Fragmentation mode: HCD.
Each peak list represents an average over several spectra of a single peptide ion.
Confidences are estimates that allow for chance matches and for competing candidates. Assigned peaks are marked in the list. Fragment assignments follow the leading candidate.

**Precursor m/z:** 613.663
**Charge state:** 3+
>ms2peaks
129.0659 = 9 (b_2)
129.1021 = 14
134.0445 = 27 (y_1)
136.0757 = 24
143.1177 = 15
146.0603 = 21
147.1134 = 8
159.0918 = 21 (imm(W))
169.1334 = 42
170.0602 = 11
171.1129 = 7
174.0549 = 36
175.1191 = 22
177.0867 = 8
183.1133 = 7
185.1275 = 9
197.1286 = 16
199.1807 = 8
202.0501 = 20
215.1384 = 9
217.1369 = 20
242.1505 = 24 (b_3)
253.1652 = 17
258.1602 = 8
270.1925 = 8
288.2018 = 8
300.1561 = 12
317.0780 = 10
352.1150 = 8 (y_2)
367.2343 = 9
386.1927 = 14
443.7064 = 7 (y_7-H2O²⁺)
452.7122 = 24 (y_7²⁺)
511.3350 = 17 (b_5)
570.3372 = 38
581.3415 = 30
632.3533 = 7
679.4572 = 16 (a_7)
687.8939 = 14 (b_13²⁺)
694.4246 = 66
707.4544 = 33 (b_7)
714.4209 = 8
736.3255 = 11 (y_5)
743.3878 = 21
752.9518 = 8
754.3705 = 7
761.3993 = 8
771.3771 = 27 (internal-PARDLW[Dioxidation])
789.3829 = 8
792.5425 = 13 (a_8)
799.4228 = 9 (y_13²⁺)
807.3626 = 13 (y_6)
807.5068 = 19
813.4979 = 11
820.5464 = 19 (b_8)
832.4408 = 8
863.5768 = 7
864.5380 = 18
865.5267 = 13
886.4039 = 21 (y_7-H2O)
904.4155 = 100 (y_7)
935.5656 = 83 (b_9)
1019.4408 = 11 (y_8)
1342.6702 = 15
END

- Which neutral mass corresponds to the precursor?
  1837.967 Da. Working: subtract the proton mass 1.00728 from the m/z, then multiply by 3.

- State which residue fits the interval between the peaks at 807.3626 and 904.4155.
  Between the peaks lies a gap of 97.0529, matching proline (P), for which the residue mass is 97.0528.

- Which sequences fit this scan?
  AGIIRPVLDPARDLW[Dioxidation]D
Confidence in the match: 99%
Other candidates: n/a